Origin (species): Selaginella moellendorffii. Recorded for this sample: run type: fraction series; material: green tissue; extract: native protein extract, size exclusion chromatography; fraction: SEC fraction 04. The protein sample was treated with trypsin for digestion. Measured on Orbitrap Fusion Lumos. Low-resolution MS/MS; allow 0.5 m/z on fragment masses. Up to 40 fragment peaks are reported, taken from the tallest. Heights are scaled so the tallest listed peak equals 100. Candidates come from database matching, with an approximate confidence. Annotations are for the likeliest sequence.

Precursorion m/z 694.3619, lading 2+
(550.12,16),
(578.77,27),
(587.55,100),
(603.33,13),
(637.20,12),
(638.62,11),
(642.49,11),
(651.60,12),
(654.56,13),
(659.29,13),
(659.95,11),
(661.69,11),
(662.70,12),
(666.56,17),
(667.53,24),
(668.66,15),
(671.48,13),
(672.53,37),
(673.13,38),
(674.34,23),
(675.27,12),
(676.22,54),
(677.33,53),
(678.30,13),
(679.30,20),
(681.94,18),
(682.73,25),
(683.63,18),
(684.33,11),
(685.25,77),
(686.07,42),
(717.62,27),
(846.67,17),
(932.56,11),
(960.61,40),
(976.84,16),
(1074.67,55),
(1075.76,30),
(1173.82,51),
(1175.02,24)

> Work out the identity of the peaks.
y10++ at 587.55, b6-NH3 at 654.56, b6 at 671.48, prec-H2O++ at 685.25, y6 at 717.62, y7 at 846.67, y8 at 960.61, y9 at 1074.67, y9 isotope at 1075.76, y10 at 1173.82

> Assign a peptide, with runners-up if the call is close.
TIVNNENSDIIR - near certain

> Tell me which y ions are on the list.
y6, y7, y8, y9 and y10.

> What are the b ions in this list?
b6.